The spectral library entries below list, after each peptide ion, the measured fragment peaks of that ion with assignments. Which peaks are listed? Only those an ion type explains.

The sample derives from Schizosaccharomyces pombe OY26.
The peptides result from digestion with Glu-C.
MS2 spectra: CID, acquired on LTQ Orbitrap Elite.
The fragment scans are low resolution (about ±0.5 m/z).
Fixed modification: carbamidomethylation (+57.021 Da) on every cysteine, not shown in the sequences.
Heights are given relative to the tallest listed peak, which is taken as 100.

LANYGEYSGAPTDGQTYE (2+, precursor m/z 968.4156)
462.24 3 b4
631.43 5 b6-NH3
648.49 6 b6
794.38 8 b7-NH3
811.41 6 b7
881.38 4 b8-NH3
898.34 5 b8
910.35 100 y8
938.46 3 b9-NH3
981.39 5 y9
998.56 3 a10
1008.49 18 b10-H2O
1009.35 30 b10-NH3
1020.35 2 y10-H2O
1026.39 64 b10
1038.49 8 y10
1107.50 5 y11-H2O
1125.59 21 y11
1224.69 2 b12
1288.60 9 y12
1339.80 2 b13
1524.85 4 b15
1607.78 4 b16-H2O
1625.74 6 b16
1637.60 2 y15
Match confidence: very high

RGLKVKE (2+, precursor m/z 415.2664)
129.02 17 a1
259.10 3 y2-NH3
276.11 8 y2
341.88 100 b6 2+
375.25 3 y3
438.34 3 b4-NH3
455.35 23 b4
456.28 5 b4 isotope
526.42 17 a5
536.37 13 b5-H2O
554.41 38 b5
555.39 11 b5 isotope
682.50 3 b6
Match confidence: very high